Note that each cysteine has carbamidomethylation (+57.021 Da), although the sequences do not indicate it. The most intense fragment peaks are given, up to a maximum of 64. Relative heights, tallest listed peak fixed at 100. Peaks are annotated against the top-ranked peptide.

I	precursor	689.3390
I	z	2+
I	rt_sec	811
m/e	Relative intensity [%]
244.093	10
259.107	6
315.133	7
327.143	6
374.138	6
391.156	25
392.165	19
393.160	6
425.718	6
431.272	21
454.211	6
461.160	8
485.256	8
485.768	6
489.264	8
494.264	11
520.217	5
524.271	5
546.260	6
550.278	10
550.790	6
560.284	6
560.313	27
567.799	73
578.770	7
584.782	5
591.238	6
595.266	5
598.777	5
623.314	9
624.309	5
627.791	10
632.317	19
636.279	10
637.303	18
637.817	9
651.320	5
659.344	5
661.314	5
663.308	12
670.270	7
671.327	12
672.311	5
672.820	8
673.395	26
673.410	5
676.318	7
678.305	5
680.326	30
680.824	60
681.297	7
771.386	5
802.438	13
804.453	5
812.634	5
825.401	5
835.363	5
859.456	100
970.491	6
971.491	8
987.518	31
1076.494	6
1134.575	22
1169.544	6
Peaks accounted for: {"y3 +KQR": 431.272, "y4 +E": 560.313, "y5 +L": 673.395, "y6 +E": 802.438, "y7 +G": 859.456, "y8 +Q": 987.518, "y8++": 494.264, "y9 +F": 1134.575, "y9++": 567.799, "y10++ +E": 632.317, "b2 +NE": 244.093, "b3 +F": 391.156, "y8-NH3": 970.491, "y8-H2O++": 485.256, "y10-H2O++": 623.314, "b3-NH3": 374.138, "p-H2O++": 680.326, "p-NH3++": 680.824}
ID: NEFQGELEKQR, probability 0.99
Mods: none
Calculated mass: 1376.6684 Da
Error: -3.6 ppm
Share of listed intensity explained: 60%
Backbone bonds with an ion: 8 of 10
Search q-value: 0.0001
Protein: Golgi membrane protein 1 (GOLM1, Q8NBJ4)
Neutral mass: 1376.663 Da

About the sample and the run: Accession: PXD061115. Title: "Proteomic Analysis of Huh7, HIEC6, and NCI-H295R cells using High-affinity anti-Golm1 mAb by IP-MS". In terms of species, the sample is from Homo sapiens. Conditions of this sample: strain: HIEC-6; treatment: anti-Golm1 (GP73) antibody pull-down; extract: immunoprecipitation. The proteins were cleaved with trypsin. The instrument in this experiment was Bruker Daltonics timsTOF series.